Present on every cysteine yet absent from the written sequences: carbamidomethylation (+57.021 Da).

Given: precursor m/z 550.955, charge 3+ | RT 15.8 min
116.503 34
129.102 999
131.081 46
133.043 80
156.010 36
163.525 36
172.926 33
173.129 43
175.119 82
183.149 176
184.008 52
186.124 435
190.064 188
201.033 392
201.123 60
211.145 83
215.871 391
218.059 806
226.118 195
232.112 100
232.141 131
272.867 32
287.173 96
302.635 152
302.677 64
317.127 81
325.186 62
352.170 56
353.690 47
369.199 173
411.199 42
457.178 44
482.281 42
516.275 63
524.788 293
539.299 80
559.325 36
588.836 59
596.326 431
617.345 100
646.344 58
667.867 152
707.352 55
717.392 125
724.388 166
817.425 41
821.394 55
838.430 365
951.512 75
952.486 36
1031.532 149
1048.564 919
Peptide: GCVTGKPINQGGIHGR (confident, 99%)
Modifications: only the fixed ones; Formula: C68H115N25O21S; Explained intensity: 67%; Cleavages seen: 14 of 15; Taxon: Echinococcus multilocularis; Order not fixed by the main ion series: G1-C2
Matched peaks: immonium C(cam) at 133.043 | int(VT-CO) at 173.129 | y1 at 175.119 | int(PI-CO) at 183.149 | int(GK) at 186.124 | a2 at 190.064 | int(VT) at 201.123 | int(PI) at 211.145 | b2 at 218.059 | y2 at 232.141 | int(TGK) at 287.173 | b3 at 317.127 | int(PIN) at 325.186 | y3-NH3 at 352.170 | y3 at 369.199 | y8-NH3^2 at 411.199 | y4 at 482.281 | y10-NH3^2 at 516.275 | y10^2 at 524.788 | y5 at 539.299 | y11^2 at 588.836 | y6 at 596.326 | y12^2 at 617.345 | y13^2 at 667.867 | y7-NH3 at 707.352 | y14^2 at 717.392 | y7 at 724.388 | y8-NH3 at 821.394 | y8 at 838.430 | y9 at 951.512 | y10-NH3 at 1031.532 | y10 at 1048.564

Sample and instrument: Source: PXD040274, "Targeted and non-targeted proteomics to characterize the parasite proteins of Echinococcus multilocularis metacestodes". Organism(s): Echinococcus multilocularis. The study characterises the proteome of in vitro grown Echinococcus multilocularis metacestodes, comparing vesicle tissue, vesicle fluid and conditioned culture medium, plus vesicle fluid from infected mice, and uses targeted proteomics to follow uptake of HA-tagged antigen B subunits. Sample details: material: metacestode vesicle tissue; method: nanoLC C18, Q Exactive, data-dependent label-free. Protease for the digest: trypsin. Ions fragmented via HCD.